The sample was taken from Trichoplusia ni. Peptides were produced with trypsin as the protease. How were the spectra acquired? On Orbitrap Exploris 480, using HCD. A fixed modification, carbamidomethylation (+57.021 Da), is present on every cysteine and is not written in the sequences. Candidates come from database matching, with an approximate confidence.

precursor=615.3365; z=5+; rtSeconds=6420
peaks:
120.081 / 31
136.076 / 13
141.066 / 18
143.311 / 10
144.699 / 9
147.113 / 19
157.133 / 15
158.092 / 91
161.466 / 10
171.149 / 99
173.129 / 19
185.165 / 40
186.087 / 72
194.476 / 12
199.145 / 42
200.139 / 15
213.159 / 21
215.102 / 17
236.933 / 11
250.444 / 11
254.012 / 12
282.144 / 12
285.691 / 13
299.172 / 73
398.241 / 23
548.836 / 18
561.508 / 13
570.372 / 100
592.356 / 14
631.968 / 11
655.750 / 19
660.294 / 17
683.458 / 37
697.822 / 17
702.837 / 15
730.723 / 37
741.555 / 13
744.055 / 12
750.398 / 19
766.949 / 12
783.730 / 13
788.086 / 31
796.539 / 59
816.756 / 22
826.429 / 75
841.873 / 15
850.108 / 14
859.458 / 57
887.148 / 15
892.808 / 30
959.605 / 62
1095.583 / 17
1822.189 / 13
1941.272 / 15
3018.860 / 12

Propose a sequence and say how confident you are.
1. NAIVVVDATPFRQWYESHYLLPLGRK [confident, 99%]

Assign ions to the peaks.
120.08 = immonium F | 136.08 = immonium Y | 147.11 = y1 | 158.09 = a2 | 171.15 = int(VV-CO) | 185.17 = int(IV-CO) | 186.09 = b2 | 199.15 = int(VV) | 213.16 = int(IV) | 215.10 = int(VD) | 282.14 = b3-NH3 | 285.69 = y5(2+) | 299.17 = b3 | 398.24 = b4 | 548.84 = y9(2+) | 570.37 = y5 | 592.36 = y10(2+) | 683.46 = y6 | 730.72 = y17(3+) | 788.09 = y19(3+) | 796.54 = y7 | 826.43 = y20(3+) | 859.46 = y21(3+) | 959.61 = y8 | 1095.58 = y17(2+)

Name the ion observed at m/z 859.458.
The identity of the m/z 859.458 peak is y21(3+): the last 21 residues (VDATPFRQWYESHYLLPLGRK), charge 3+.